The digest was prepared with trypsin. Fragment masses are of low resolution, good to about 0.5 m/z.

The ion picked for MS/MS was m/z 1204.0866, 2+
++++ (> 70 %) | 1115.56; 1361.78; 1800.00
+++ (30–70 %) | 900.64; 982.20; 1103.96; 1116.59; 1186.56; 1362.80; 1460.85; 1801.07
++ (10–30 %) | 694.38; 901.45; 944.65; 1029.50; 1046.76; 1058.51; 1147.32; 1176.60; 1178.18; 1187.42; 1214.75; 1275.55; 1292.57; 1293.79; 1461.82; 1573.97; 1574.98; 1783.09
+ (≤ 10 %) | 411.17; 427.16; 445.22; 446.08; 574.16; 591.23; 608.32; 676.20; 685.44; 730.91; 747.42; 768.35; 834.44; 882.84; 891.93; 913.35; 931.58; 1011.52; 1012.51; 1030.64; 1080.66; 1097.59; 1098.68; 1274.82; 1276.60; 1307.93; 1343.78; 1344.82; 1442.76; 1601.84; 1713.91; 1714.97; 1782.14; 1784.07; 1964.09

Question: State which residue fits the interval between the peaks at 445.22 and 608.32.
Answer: Here the gap is 163.10, a match for tyrosine (Y) with its residue mass of 163.06.

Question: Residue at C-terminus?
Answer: Lysine, K.

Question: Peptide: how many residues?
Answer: It contains 21 residues.

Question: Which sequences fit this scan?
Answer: NSNEYPEIVFVGNHLSSTYTK[+8.0142]
Confidence: 0.99

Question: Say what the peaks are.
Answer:
b4-H2O 427.16
b4 445.22
b5-NH3 591.23
b5 608.32
y6 694.38
y13++ 730.91
b7 834.44
y16++ 900.64
y8 944.65
y17++ 982.20
b9-NH3 1029.50
b9-NH3 isotope 1030.64
b9 or y18++ 1046.76
y9 1058.51
y10-H2O 1097.59
y10-NH3 1098.68
y19++ 1103.96
y10 1115.56
y10 isotope 1116.59
y20++ 1147.32
b10-NH3 1176.60
y11 1214.75
b11-H2O 1274.82
b11-NH3 1275.55
b11-NH3 isotope 1276.60
b11 1292.57
y12-H2O 1343.78
y12 1361.78
y12 isotope 1362.80
y13-H2O 1442.76
y13 1460.85
y13 isotope 1461.82
y14 1573.97
y14 isotope 1574.98
b15 1713.91
b15 isotope 1714.97
y16-H2O 1782.14
y16-NH3 or b16-H2O 1783.09
y16 1800.00
y16 isotope 1801.07

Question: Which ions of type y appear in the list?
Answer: y6, y8, y9, y10, y11, y12, y13, y14, y16, y17, y19 and y20.

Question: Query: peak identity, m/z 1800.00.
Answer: The signal at m/z 1800.00 is annotated y16: the last 16 residues (PEIVFVGNHLSSTYTK), charge 1+.